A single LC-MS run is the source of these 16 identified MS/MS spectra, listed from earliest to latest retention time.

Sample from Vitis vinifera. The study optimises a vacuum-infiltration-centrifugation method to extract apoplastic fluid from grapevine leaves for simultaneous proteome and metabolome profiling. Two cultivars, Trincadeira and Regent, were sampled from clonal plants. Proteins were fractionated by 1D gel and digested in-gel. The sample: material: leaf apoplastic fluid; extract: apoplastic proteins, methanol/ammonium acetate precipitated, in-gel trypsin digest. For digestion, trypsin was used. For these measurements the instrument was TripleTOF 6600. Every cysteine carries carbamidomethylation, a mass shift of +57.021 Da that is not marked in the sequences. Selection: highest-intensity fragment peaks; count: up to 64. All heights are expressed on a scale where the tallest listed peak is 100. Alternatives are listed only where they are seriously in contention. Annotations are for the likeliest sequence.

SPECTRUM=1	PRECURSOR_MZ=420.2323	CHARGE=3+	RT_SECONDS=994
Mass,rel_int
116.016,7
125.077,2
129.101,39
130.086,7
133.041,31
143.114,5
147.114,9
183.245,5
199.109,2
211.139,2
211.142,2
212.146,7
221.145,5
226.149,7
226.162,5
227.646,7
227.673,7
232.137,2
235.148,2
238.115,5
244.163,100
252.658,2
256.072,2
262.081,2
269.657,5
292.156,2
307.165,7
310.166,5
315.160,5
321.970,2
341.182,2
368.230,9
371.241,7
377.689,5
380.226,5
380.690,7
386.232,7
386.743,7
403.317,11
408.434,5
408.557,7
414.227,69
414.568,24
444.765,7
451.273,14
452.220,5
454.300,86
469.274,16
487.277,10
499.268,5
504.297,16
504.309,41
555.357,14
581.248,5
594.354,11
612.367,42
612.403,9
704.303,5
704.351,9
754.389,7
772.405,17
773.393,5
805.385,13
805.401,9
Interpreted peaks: 147.114 y1; 244.163 y2; 454.300 y4; 227.646 y4++; 555.357 y5; 612.367 y6; 772.405 y7; 386.232 b4; 487.277 b5; 704.351 b7; 805.385 b8; 129.101 y1-H2O; 130.086 y1-NH3; 226.149 y2-H2O; 269.657 y5-NH3++; 594.354 y6-H2O; 754.389 y7-H2O; 377.689 y7-H2O++; 211.142 b2-NH3; 368.230 b4-H2O; 469.274 b5-H2O; 235.148 b5-H2O++; 315.160 b6-H2O++; 499.268 b10-H2O++; 414.227 parent-H2O+++; 414.568 parent-NH3+++; 199.109 internal-TP; 262.081 internal-TC; 133.041 imm. C(cam)
ID: KVASTCGTPIPK
How sure: very strong
From protein: Bifunctional inhibitor/plant lipid transfer protein/seed storage helical domain-containing protein (VitviT2T_025838, A0ABY9DM38) | Protein's organism: Vitis vinifera

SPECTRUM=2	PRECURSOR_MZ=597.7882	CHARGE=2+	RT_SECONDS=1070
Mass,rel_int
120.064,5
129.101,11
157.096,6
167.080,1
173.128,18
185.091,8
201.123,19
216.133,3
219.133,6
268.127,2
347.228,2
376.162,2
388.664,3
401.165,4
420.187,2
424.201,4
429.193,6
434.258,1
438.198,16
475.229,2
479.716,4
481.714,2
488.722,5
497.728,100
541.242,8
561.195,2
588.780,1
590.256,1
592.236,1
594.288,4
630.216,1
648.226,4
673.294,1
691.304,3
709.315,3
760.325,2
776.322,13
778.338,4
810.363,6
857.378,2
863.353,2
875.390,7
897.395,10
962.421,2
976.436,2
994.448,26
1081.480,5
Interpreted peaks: 120.064 y1; 219.133 y2; 347.228 y3; 434.258 y4; 594.288 y5; 709.315 y6; 810.363 y7; 897.395 y8; 994.448 y9; 497.728 y9++; 1081.480 y10; 541.242 y10++; 201.123 b2; 976.436 b9; 488.722 b9++; 691.304 y6-H2O; 479.716 b9-H2O++; 173.128 a2; 588.780 parent-H2O++; 157.096 internal-SP-CO; 167.080 internal-SP-H2O; 185.091 internal-SP; 216.133 internal-SK; 376.162 internal-CSK; 401.165 internal-PSTD; 475.229 internal-CSKV; 561.195 internal-PSTDC; 648.226 internal-PSTDCS
ID: ISPSTDCSKVT
How sure: very strong

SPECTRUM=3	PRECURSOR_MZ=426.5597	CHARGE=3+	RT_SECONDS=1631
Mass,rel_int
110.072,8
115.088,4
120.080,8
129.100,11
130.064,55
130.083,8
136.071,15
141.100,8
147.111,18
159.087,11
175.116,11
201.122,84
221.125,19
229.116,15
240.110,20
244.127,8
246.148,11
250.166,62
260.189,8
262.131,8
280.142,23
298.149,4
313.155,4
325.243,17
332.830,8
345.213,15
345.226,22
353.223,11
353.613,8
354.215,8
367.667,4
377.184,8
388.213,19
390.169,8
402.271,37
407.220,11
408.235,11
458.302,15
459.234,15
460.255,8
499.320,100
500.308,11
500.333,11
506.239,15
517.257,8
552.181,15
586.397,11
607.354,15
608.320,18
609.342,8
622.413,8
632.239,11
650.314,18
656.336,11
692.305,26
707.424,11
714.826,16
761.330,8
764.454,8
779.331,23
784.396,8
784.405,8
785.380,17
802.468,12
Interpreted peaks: 147.111 y1; 260.189 y2; 402.271 y4; 499.320 y5; 250.166 y5++; 280.142 b3; 377.184 b4; 506.239 b5; 692.305 b6; 779.331 b7; 390.169 b7++; 129.100 y1-H2O; 130.083 y1-NH3; 262.131 b3-H2O; 761.330 b7-H2O; 115.088 a2; 110.072 imm. H; 159.087 imm. W
ID: AAHPEWSPAAIK
How sure: very strong
From protein: Subtilisin-like protease SBT1.7 (SBT1.7_12, A0A438DYB0) | Protein's organism: Vitis vinifera

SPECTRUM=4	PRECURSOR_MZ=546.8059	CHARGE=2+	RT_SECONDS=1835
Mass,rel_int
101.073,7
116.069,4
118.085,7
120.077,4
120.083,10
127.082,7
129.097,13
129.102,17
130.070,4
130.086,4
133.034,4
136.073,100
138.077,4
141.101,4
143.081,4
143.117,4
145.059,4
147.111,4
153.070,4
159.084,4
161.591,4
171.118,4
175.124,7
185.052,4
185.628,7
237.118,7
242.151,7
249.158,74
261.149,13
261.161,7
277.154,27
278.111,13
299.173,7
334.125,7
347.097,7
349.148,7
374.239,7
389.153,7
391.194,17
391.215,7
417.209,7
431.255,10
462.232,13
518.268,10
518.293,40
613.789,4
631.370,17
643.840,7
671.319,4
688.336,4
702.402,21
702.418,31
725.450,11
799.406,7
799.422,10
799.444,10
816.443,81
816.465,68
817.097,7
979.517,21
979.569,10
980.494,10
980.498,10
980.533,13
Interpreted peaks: 147.111 y1; 261.161 y2; 374.239 y3; 431.255 y4; 518.293 y5; 631.370 y6; 702.418 y7; 816.465 y8; 979.517 y9; 277.154 b2; 391.194 b3; 462.232 b4; 129.102 y1-H2O; 130.086 y1-NH3; 799.422 y8-NH3; 249.158 a2; 145.059 internal-SG; 278.111 internal-YN; 299.173 internal-NAI; 349.148 internal-YNA; 136.073 imm. Y
ID: IYNAISGLNK
How sure: very strong

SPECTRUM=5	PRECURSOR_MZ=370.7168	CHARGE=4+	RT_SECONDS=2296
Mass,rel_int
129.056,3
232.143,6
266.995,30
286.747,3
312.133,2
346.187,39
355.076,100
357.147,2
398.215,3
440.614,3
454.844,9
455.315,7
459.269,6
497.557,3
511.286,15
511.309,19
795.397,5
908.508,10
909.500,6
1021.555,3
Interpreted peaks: 232.143 y2; 346.187 y3; 459.269 y4; 795.397 b7; 398.215 b7++; 908.508 b8; 511.286 b9++; 909.500 b8 13C
ID: KLHFPDGILINGR
How sure: strong

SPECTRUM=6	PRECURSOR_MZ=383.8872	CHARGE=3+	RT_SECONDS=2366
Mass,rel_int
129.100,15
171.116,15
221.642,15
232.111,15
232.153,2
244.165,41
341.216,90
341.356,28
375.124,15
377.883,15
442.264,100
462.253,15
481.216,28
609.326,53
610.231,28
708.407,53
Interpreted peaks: 244.165 y2; 341.216 y3; 171.116 y3++; 442.264 y4; 221.642 y4++; 462.253 b3; 609.326 b4; 708.407 b5; 129.100 y1-H2O; 377.883 parent-H2O+++
ID: KFWFVTPPK
How sure: very strong

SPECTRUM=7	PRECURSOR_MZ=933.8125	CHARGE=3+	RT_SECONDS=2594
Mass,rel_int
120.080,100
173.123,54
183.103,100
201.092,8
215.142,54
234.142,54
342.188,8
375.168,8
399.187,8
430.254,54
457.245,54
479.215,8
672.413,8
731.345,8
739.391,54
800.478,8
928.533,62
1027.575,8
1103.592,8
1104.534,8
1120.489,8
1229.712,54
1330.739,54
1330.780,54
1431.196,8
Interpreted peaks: 430.254 y4; 672.413 y6; 800.478 y7; 928.533 y8; 1027.575 y9; 1229.712 y11; 1330.739 y12; 739.391 y13++; 731.345 b7; 173.123 a2; 215.142 internal-TI; 457.245 internal-TVQQ; 120.080 imm. F
ID: VTISSENANAFSTFTTTVQQKNPSVK
How sure: strong

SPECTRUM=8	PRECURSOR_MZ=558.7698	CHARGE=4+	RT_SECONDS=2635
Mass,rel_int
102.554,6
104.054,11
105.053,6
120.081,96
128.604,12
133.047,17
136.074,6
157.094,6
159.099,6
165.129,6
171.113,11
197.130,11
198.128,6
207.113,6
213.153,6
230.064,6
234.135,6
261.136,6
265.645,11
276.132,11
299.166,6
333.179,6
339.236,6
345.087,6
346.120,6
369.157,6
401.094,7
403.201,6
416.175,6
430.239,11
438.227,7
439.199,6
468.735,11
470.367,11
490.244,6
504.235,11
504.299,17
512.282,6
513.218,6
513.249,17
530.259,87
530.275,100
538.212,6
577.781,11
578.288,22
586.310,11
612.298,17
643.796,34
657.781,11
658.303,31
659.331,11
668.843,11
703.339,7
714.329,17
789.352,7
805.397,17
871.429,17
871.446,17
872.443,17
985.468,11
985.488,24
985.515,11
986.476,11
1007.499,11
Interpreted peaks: 530.275 y5; 265.645 y5++; 658.303 y6; 805.397 y7; 403.201 y7++; 468.735 b8++; 1007.499 b9; 504.235 b9++; 577.781 b10++; 657.781 b11++; 714.329 b12++; 416.175 y4-NH3; 513.249 y5-NH3; 659.331 internal-PETLAF; 120.081 imm. F
ID: SDHRPETLAFCLFQPNSGR
How sure: strong
From protein: glucan endo-1,3-beta-D-glucosidase (VIT_18s0001g12390, E0CQB9) | Protein's organism: Vitis vinifera

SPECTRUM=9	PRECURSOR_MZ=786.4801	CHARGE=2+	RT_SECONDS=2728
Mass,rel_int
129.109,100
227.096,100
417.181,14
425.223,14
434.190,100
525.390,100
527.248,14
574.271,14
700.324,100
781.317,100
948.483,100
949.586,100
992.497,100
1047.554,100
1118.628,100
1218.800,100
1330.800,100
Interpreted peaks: 948.483 y8; 1047.554 y9; 1118.628 y10; 1330.800 y12; 525.390 b5
ID: IKLVAVPETVTVFR
How sure: strong

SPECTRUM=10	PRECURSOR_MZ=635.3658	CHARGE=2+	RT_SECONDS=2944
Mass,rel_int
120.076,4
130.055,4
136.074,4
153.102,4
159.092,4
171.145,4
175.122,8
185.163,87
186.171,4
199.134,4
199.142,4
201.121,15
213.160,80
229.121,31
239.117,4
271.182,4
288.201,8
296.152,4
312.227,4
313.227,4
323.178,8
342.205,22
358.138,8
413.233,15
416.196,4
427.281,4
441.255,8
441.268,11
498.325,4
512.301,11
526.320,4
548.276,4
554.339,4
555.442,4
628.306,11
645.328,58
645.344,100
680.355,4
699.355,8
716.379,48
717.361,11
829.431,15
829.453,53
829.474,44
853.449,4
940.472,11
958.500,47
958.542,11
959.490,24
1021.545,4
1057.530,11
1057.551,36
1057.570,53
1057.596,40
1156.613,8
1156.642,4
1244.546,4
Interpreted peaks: 175.122 y1; 288.201 y2; 548.276 y4; 645.344 y5; 323.178 y5++; 716.379 y6; 829.453 y7; 958.500 y8; 1057.570 y9; 1156.642 y10; 213.160 b2; 312.227 b3; 441.268 b4; 554.339 b5; 271.182 y2-NH3; 628.306 y5-NH3; 699.355 y6-NH3; 940.472 y8-H2O; 185.163 a2; 171.145 internal-VV-CO; 199.142 internal-VV; 201.121 internal-VE-CO; 229.121 internal-VE; 342.205 internal-VEL; 358.138 internal-PME; 413.233 internal-VELA; 959.490 y8 13C
ID: LVVELAPMEIR
How sure: very strong

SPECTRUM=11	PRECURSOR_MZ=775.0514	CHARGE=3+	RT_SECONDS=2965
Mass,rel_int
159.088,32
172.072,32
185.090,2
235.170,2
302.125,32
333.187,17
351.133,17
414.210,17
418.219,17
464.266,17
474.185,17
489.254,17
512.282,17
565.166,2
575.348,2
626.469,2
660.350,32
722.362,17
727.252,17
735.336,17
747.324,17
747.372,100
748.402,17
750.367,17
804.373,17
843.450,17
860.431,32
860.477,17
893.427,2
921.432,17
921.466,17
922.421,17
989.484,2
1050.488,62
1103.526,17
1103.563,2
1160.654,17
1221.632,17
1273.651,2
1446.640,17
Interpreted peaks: 333.187 y3; 660.350 y7; 747.372 y8; 860.477 y9; 989.484 y10; 1103.526 y11; 1273.651 y13; 921.432 b8; 1050.488 b9; 843.450 y9-NH3; 921.466 y18-H2O++; 1446.640 b13-NH3; 172.072 internal-GN; 922.421 b8 13C
ID: KGYDISAWELGNELSGNGVGTR
How sure: strong

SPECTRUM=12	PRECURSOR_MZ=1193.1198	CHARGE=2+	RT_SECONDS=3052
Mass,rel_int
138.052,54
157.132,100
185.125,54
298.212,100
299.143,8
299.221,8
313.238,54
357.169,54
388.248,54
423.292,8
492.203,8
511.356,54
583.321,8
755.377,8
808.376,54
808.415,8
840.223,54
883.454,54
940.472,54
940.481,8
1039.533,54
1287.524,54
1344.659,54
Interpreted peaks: 388.248 y4; 755.377 y7; 883.454 y8; 940.481 y9; 1344.659 y13; 185.125 b2; 298.212 b3; 157.132 a2; 357.169 internal-AGLD; 299.221 b3 13C
ID: AILAGLDLNCGSFLGQHTEAAVK
How sure: strong

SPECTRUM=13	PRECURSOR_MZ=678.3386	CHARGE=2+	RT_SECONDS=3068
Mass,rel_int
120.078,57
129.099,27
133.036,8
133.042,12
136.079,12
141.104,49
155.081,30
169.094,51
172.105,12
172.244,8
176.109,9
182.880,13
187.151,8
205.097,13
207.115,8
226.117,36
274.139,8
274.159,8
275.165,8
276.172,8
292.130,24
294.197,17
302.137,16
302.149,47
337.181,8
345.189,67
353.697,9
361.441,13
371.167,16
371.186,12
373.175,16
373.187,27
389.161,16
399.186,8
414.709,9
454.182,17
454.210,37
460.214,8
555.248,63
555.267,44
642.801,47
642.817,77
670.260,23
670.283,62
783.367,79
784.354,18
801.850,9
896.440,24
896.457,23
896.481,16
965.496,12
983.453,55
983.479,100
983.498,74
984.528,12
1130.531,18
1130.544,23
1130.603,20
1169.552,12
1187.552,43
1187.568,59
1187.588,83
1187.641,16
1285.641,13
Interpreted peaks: 454.210 y3; 555.267 y4; 670.283 y5; 783.367 y6; 896.457 y7; 983.479 y8; 1130.544 y9; 1187.568 y10; 642.817 y11++; 169.094 b2; 226.117 b3; 373.187 b4; 460.214 b5; 129.099 y1-H2O; 276.172 y2-H2O; 1169.552 y10-H2O; 141.104 a2; 345.189 a4; 155.081 internal-PG; 205.097 internal-GF; 292.130 internal-GFS; 302.149 internal-PGF; 120.078 imm. F; 133.042 imm. C(cam)
ID: APGFSILDTCFK
How sure: very strong

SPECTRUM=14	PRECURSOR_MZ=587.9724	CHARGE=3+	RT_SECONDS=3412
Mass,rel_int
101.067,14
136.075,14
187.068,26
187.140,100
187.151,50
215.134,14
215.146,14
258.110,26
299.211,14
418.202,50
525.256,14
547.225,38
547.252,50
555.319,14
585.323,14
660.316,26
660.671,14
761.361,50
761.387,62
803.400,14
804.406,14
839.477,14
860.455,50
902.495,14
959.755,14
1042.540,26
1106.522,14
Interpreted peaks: 418.202 y4; 547.252 y5; 660.316 y6; 761.387 y7; 860.455 y8; 1106.522 y10; 215.134 b2; 585.323 b6; 803.400 b8; 902.495 b9; 1042.540 y10-CH4SO; 187.140 a2; 187.068 internal-GE; 258.110 internal-GEA; 804.406 b8 13C
ID: TIGEALAM(+15.99)VVTLEGEGR
How sure: very strong

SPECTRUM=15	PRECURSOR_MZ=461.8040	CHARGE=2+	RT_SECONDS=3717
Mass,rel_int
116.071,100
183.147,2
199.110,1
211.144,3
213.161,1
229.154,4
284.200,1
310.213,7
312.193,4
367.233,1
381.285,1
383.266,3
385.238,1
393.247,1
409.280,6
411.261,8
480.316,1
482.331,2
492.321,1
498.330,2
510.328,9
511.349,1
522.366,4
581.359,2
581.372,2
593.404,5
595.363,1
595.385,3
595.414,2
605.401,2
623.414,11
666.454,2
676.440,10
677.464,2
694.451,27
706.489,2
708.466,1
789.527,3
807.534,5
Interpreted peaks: 116.071 y1; 229.154 y2; 199.110 b2; 312.193 b3; 411.261 b4; 510.328 b5; 623.414 b6; 694.451 b7; 807.534 b8; 211.144 y2-H2O; 393.247 b4-H2O; 492.321 b5-H2O; 605.401 b6-H2O; 676.440 b7-H2O; 789.527 b8-H2O; 284.200 a3; 383.266 a4; 482.331 a5; 595.414 a6; 666.454 a7; 213.161 internal-IV; 310.213 internal-PIV; 409.280 internal-PIVV; 522.366 internal-PIVVL; 593.404 internal-PIVVLA
ID: TPIVVLALP
How sure: very strong
From protein: Cucumisin (CUCM1_21, A0A438JXE1) | Protein's organism: Vitis vinifera

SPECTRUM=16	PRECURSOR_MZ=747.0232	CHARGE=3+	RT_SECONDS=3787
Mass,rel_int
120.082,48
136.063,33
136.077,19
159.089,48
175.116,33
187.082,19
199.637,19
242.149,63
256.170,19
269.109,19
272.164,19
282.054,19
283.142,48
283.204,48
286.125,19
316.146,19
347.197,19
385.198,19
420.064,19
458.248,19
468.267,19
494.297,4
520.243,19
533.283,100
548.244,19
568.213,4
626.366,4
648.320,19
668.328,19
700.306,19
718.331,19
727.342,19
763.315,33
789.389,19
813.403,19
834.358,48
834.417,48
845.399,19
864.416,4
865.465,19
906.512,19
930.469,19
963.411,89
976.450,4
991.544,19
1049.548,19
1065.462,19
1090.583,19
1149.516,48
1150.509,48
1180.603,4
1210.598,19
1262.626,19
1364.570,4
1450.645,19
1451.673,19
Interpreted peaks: 175.116 y1; 347.197 y3; 533.283 y4; 648.320 y5; 763.315 y6; 834.358 y7; 963.411 y8; 1149.516 y9; 1262.626 y10; 1450.645 y12; 242.149 b2; 789.389 b7; 1090.583 b10; 316.146 y5-NH3++; 286.125 internal-PMG; 548.244 internal-PMGVY; 136.077 imm. Y; 159.089 imm. W; 1150.509 y9 13C
ID: LQPMGVYSTLWEADDWATR
How sure: very strong